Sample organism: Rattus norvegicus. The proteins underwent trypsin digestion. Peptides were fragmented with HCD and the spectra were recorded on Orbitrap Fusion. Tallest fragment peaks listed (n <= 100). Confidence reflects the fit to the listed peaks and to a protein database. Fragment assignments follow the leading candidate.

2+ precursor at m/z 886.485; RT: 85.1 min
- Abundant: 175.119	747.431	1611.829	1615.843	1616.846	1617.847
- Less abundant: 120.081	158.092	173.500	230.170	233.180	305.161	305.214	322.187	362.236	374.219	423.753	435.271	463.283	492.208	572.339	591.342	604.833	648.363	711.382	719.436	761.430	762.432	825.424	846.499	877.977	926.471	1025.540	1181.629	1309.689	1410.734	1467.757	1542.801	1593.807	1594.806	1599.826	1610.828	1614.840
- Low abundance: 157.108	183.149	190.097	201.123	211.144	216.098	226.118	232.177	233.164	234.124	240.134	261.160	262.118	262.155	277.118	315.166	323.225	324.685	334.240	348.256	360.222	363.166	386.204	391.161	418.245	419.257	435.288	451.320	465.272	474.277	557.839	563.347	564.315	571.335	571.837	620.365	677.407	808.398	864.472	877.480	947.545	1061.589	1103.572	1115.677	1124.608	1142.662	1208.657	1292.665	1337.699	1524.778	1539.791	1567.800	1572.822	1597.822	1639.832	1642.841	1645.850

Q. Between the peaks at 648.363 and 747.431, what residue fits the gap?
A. That is a gap of 99.068, so it matches valine (V) (residue mass 99.068).

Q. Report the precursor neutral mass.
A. From (m/z − 1.00728) × 2 we get 1770.955 Da.

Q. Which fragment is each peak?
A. {"120.081": "imm F", "157.108": "y1-H2O", "158.092": "y1-NH3", "175.119": "y1", "305.161": "y2-NH3", "305.214": "intact tag", "315.166": "internal-VTN", "322.187": "y2", "334.240": "a1", "362.236": "b1", "363.166": "internal-TNF", "386.204": "internal-TQGV", "391.161": "internal-NFE", "418.245": "y3-NH3", "435.271": "y3", "435.288": "a2", "463.283": "b2", "492.208": "internal-TNFE", "563.347": "a3", "564.315": "y4", "591.342": "b3", "620.365": "a4", "648.363": "b4", "711.382": "y5", "719.436": "a5", "747.431": "b5", "808.398": "y6-NH3", "825.424": "y6", "846.499": "b6", "877.480": "precursor-H2O++", "877.977": "precursor-NH3++", "926.471": "y7", "947.545": "b7", "1025.540": "y8", "1061.589": "b8", "1124.608": "y9", "1181.629": "y10", "1208.657": "b9", "1292.665": "y11-NH3", "1309.689": "y11", "1337.699": "b10", "1410.734": "y12"}

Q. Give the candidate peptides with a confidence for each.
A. [TMTpro]-GTQGVVTNFEIFR
Posterior probability: 99%

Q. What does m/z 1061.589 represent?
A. The peak at m/z 1061.589 is assigned to b8, which represents the first 8 residues (GTQGVVTN), charge 1+.